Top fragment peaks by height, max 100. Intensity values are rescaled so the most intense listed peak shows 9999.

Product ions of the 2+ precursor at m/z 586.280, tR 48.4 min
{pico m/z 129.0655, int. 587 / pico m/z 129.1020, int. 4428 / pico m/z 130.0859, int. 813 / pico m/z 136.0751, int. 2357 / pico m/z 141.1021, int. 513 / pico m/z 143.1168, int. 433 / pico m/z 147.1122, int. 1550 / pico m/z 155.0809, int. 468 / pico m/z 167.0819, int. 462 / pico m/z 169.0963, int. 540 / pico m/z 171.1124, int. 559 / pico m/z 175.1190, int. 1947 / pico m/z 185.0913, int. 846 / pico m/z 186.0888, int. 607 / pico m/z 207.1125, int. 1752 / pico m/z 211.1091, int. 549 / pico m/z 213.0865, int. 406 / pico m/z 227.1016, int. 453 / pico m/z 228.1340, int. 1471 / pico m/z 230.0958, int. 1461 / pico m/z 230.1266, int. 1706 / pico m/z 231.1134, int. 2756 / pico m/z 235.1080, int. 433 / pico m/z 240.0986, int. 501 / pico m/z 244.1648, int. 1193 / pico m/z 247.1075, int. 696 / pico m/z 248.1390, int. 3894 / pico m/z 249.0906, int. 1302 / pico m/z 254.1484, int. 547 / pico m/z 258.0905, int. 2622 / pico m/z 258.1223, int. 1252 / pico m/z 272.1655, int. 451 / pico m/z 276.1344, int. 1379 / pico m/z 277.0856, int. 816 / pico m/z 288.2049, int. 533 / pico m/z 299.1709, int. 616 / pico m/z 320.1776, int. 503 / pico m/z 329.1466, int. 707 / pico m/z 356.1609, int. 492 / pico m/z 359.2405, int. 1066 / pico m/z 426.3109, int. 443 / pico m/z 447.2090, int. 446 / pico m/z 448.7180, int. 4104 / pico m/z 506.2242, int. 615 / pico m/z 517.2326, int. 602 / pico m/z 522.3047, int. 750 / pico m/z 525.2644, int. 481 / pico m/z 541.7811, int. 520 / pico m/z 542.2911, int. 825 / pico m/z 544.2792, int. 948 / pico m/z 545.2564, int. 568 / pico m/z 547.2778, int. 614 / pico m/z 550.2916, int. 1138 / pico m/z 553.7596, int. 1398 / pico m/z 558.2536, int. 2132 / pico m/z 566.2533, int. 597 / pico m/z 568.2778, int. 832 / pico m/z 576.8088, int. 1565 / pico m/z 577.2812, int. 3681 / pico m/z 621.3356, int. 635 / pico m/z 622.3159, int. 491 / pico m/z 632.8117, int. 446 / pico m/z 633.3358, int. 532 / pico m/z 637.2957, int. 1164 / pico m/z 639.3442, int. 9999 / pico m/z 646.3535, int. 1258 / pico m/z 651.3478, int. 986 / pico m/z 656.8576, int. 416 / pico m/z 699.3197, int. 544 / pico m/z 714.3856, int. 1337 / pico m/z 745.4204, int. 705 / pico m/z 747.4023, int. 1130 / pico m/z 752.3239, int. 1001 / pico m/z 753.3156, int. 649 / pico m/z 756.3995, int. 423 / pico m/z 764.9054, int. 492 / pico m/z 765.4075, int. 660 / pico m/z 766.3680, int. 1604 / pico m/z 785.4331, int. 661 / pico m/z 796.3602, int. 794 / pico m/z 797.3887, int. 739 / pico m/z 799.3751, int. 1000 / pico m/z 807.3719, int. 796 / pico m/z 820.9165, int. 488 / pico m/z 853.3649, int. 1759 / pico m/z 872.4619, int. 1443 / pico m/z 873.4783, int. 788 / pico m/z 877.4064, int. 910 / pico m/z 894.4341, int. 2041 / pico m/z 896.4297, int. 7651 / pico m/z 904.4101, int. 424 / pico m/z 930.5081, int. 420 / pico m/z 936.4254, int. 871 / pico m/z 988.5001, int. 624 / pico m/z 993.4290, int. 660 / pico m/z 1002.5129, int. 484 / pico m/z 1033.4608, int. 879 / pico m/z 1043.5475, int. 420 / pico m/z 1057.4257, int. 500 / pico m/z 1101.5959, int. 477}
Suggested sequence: QFPC(+57.02)PPNSPK - confident, 99%
Mods: carbamidomethylation on C4
Chemical formula: C52H78N14O15S
Calculated mass: 1170.5492 Da
Matched intensity: 38%
Bond coverage: 6 of 9
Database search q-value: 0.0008
Precursor neutral mass: 1170.545 Da
Order not shown by the fragments: Q1-F2, P6-S8
Ion assignments: y6 (639.3442) | y8 (896.4297) | y1-H2O (129.1020) | y8++ (448.7180) | a2 (248.1390) | precursor-H2O++ (577.2812) | y1 (147.1122) | b2 (276.1344) | b2-H2O (258.1223) | y2 (244.1648) | y7 (799.3751) | y5 (542.2911) | y1-NH3 (130.0859) | y6-H2O (621.3356) | y6++ (320.1776) | b3-NH3 (356.1609) | y6-NH3 (622.3159) | y5-NH3 (525.2644)
Probably mixed in: M(+15.99)EQDEYALR/2 at m/z 585.76, with y1 (175.1190) | b2 (277.0856) | y2 (288.2049) | y3 (359.2405) | y4 (522.3047) | y5 (651.3478) | y6 (766.3680) | y7 (894.4341)

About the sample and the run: Organism of origin: Cricetulus griseus. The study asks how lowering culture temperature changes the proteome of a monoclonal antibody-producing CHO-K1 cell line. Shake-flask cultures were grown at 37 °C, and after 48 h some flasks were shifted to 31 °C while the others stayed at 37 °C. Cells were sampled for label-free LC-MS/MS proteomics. Sample details: strain: CHO-K1 (monoclonal antibody producing); material: cells; medium: SFM-II; treatment: 37 °C (no shift). Cleaved with trypsin. MS2 spectra: HCD, acquired on Orbitrap Eclipse.